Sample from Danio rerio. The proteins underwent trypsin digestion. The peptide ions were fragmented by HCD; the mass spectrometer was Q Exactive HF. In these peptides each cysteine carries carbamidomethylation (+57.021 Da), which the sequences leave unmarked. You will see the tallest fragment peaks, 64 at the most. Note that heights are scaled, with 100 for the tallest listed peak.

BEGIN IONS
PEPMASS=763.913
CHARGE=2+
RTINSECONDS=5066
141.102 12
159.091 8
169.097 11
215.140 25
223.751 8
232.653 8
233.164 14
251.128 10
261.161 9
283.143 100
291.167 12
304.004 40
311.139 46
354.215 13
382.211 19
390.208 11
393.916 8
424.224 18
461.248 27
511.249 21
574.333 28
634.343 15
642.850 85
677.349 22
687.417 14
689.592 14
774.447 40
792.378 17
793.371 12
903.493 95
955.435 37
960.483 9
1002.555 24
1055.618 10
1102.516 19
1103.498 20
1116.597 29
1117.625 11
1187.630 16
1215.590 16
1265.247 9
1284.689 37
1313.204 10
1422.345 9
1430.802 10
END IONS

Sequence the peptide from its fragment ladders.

The precursor has m/z 763.913 and charge 2+, which gives a neutral mass of 1525.811 Da.

In the y series, reading runs from the C-terminus and begins at water plus a proton (19.018):
y ion 390.208: +371.190 = a gap of unknown composition
y ion 461.248: +71.040 = A
y ion 574.333: +113.085 = L/I
y ion 687.417: +113.084 = L/I
y ion 774.447: +87.030 = S
y ion 903.493: +129.046 = E
y ion 1002.555: +99.062 = V
y ion 1116.597: +114.042 = N
y ion 1187.630: +71.033 = A
y ion 1284.689: +97.059 = P
Step from the last y ion to MH+: 242.13 = possibly E + L/I, or K + N (order not shown)

What the steps support is (242.13 Da)PANVESLLA(371.190 Da); they leave the rest open. Each L may be isoleucine.

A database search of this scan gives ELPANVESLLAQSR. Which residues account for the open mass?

Gap 242.13 -> EL (242.127)
Gap 371.190 -> QSR (371.192)
Its calculated mass is 1525.810 Da, and the precursor gives 1525.811.

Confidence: very high
Peak identities:
y8	903.493
y12(2+)	642.850
y7	774.447
y12	1284.689
y10	1116.597
y5	574.333
y4	461.248
a2	215.140
y9	1002.555
internal PANVE	511.249
internal PANV	382.211
y11	1187.630
y12-NH3(2+)	634.343
y6	687.417
internal PA-CO	141.102
internal PA	169.097
y3	390.208